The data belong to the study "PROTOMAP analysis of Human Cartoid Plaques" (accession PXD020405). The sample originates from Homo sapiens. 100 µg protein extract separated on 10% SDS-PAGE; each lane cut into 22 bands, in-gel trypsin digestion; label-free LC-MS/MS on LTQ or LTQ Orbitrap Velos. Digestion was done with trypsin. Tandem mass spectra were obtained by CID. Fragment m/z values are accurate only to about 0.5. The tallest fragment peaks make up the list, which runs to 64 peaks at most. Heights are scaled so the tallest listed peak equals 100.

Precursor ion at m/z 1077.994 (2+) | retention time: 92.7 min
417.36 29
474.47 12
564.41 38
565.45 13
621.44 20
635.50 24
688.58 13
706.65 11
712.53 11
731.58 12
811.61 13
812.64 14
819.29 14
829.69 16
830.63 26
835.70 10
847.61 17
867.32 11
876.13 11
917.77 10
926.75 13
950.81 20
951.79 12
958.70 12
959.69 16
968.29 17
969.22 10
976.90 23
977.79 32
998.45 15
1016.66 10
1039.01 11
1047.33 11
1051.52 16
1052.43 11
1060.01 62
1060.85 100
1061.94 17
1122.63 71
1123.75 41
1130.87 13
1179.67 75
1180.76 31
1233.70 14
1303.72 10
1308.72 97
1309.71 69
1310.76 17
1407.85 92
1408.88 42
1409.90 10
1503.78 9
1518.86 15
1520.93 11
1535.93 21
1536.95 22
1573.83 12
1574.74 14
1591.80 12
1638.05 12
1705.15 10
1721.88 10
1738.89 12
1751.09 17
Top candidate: TTTTNTQVEGD[Carbamidomethyl]DEAAFLER
Assignment confidence: low
Other possibilities: TTTTNTQVEGDD[Carbamidomethyl]EAAFLER (very low); TTTTNTQVE[Carbamidomethyl]GDDEAAFLER (very low)
Taxon: Homo sapiens
Observed mass: 2153.973 Da
Fragment annotation, taking the likeliest candidate: {"y3": 417.36, "y4": 564.41, "y4 isotope": 565.45, "y5": 635.50, "y6-H2O": 688.58, "y6": 706.65, "b7-NH3": 731.58, "y14++": 819.29, "b8-NH3": 830.63, "y7": 835.70, "b8": 847.61, "y15++": 876.13, "y16++": 926.75, "b9-H2O": 958.70, "y17-H2O++": 968.29, "b10-NH3": 1016.66, "y9": 1122.63, "y9 isotope": 1123.75, "y10": 1179.67, "y10 isotope": 1180.76, "b12-NH3": 1303.72, "y11": 1308.72, "y11 isotope": 1309.71, "y12": 1407.85, "y12 isotope": 1408.88, "b14-NH3": 1503.78, "y13-NH3": 1518.86, "b14": 1520.93, "y13": 1535.93, "y13 isotope": 1536.95, "b15-H2O": 1573.83, "b15-NH3": 1574.74, "b15": 1591.80, "b16-NH3": 1721.88, "b16": 1738.89, "y15": 1751.09}